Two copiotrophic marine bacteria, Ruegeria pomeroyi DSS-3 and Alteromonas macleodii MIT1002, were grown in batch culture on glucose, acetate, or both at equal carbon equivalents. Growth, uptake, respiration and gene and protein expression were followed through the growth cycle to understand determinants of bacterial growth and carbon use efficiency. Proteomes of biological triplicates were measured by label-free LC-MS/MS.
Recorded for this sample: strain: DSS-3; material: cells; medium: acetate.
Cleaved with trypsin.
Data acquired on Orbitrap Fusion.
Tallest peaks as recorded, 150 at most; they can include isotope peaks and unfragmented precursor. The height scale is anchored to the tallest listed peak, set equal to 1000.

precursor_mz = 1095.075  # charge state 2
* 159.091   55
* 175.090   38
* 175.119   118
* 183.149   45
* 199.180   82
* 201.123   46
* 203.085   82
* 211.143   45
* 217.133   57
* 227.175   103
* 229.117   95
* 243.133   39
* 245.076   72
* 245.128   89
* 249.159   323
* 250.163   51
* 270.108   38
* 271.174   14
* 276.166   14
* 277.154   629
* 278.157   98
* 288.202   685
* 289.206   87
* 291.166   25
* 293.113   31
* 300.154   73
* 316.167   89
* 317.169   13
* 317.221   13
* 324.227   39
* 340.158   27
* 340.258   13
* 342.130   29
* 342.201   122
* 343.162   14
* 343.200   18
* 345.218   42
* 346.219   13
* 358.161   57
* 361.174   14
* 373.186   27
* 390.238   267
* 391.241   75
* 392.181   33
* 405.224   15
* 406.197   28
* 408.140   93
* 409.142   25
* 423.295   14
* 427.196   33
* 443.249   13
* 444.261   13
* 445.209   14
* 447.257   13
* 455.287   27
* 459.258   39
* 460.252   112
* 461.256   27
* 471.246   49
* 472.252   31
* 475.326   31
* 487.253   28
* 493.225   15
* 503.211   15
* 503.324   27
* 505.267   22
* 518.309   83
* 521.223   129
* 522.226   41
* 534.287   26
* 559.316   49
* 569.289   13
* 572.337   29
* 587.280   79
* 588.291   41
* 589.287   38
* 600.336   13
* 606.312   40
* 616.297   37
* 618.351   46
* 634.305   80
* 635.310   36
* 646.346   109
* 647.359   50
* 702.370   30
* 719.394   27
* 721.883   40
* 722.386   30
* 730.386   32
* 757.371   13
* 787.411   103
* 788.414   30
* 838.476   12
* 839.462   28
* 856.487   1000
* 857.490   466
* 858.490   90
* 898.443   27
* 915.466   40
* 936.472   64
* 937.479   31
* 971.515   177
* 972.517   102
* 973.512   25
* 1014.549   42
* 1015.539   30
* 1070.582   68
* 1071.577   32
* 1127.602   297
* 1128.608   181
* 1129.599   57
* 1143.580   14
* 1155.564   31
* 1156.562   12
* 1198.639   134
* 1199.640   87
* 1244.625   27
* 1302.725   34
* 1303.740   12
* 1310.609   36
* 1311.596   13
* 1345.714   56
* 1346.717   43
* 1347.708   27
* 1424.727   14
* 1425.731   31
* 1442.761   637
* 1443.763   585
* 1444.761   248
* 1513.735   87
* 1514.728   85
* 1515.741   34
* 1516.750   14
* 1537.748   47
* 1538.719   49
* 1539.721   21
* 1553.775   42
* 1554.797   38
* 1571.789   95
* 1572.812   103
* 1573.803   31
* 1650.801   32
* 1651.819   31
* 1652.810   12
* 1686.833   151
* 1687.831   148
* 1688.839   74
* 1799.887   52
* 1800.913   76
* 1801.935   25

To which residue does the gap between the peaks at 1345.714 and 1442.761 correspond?
Gap: 97.047 | Match: proline (P) | Residue mass: 97.053

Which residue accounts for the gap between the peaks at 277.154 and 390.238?
The gap comes to 113.084. The residue that fits is leucine or isoleucine (L/I), residue mass 113.084.

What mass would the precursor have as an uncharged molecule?
2188.135 Da, calculated as (m/z − 1.00728) × 2.

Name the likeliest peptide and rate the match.
  YLLLDEPFAGVDPISVGDIR, confident, 99%

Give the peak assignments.
175.119: y1, 183.149: int. PI-CO, 199.180: int. LL-CO, 201.123: int. IS, 211.143: int. PI, 217.133: int. PF-CO, 227.175: int. LL, 229.117: int. LD, 245.076: int. DE, 245.128: int. PF, 249.159: a2, 250.163: a2 isotope, 271.174: y2-NH3, 277.154: b2, 278.157: b2 isotope, 288.202: y2, 289.206: y2 isotope, 316.167: int. PFA, 317.169: int. PFA isotope, 340.258: int. LLL, 342.130: int. DEP, 342.201: int. LLD, 343.162: int. AGVD, 358.161: int. LDE, 373.186: int. PFAG, 390.238: b3, 391.241: b3 isotope, 445.209: int. EPFA, 455.287: int. LLLD, 460.252: y4, 461.256: y4 isotope, 471.246: int. LLDE, 472.252: int. PFAGV, 475.326: a4, 503.324: b4, 559.316: y5, 569.289: int. PISVGD, 587.280: int. PFAGVD, 600.336: b5-H2O, 618.351: b5, 646.346: y6, 721.883: y14++, 722.386: y14++ isotope, 838.476: y8-H2O, 839.462: y8-NH3, 856.487: y8, 857.490: y8 isotope, 858.490: y8 2nd isotope, 971.515: y9, 972.517: y9 isotope, 973.512: y9 2nd isotope, 1070.582: y10, 1071.577: y10 isotope, 1127.602: y11, 1128.608: y11 isotope, 1198.639: y12, 1199.640: y12 isotope, 1345.714: y13, 1346.717: y13 isotope, 1425.731: y14-NH3, 1442.761: y14, 1443.763: y14 isotope, 1444.761: y14 2nd isotope, 1571.789: y15, 1686.833: y16, 1687.831: y16 isotope, 1688.839: y16 2nd isotope

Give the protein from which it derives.
Lipopolysaccharide export system ATP-binding protein LptB (SPO0079, Q5LWN2, Ruegeria pomeroyi), residues 168 to 187.

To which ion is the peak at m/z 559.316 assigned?
Identity of m/z 559.316: y5 - the last 5 residues (VGDIR), charge 1+.

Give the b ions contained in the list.
b2, b3, b4 and b5.